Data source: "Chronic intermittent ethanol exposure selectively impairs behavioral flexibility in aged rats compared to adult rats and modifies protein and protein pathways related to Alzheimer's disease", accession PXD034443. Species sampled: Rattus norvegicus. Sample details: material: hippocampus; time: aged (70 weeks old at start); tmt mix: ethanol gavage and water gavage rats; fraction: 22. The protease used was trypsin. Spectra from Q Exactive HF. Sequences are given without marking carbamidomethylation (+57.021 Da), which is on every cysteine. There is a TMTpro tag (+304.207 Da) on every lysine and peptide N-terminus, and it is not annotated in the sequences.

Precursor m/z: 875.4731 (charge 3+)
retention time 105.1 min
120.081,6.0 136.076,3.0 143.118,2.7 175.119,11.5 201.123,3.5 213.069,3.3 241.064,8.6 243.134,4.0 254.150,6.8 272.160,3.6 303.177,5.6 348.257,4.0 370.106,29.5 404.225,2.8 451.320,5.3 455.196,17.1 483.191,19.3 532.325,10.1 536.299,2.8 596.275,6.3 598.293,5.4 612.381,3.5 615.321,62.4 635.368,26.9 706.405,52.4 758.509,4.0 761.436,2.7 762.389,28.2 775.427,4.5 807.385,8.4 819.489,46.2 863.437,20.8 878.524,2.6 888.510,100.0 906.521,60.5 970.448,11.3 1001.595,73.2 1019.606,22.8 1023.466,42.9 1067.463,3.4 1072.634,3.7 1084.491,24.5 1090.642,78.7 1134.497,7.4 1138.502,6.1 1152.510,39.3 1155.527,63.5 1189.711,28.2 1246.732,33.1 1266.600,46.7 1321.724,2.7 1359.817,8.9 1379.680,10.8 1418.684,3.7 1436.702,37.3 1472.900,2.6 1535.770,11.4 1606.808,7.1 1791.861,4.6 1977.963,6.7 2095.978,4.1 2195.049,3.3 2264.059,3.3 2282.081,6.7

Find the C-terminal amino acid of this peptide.
Arginine [R].

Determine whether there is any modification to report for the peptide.
None.

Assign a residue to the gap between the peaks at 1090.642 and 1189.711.
Observed 99.069, residue mass 99.068, matched to valine (V).

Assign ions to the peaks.
175.119 y1 +R
303.177 y3 +GA
404.225 y4 +T
615.321 y6 +PN
762.389 y7 +F
863.437 y8 +T
1023.466 y9 +C
1152.510 y10 +E
536.299 b3 +SSG
635.368 b4 +V
706.405 b5 +A
819.489 b6 +L
906.521 b7 +S
1019.606 b8 +I
1090.642 b9 +A
1189.711 b10 +V
1246.732 b11 +G
1359.817 b12 +L
1472.900 b13 +L
598.293 y6-NH3
1134.497 y10-H2O
1418.684 y13-NH3
888.510 b7-H2O
1001.595 b8-H2O
1072.634 b9-H2O
878.524 a7
201.123 internal LS
243.134 internal LE
254.150 internal ALS-H2O
272.160 internal ALS
120.081 imm(F)

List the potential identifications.
* SSGVALSIAVGLLECTFPNTGAR (secure, 99%)

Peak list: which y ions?
y1, y3, y4, y6, y7, y8, y9 and y10.

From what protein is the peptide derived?
Protein transport protein SEC23 (Sec23a, F7F6X6), residues 263 to 285.

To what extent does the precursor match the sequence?
The computed m/z is 875.4728; the error is therefore +0.4 ppm.